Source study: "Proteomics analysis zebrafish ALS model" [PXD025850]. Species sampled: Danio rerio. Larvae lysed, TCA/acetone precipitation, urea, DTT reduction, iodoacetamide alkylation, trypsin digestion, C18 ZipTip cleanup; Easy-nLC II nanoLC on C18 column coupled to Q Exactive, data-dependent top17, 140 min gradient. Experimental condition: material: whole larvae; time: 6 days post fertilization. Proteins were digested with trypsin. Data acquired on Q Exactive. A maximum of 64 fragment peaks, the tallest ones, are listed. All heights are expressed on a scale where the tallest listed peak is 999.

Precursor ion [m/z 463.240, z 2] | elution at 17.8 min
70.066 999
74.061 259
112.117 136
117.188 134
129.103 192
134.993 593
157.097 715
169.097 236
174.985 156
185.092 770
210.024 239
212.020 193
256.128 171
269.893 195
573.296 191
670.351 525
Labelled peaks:
m/z 573.296: y5+
m/z 670.351: y6+ +P
m/z 185.092: b2+ +SP
m/z 256.128: b3+ +A
m/z 129.103: y1-H2O+
m/z 157.097: a2+
m/z 169.097: PA internal
m/z 70.066: imm. P
Candidate sequences: {"SPAPPQSNK": "90%"}
Mods: none | Molecular formula: C39H64N12O14 | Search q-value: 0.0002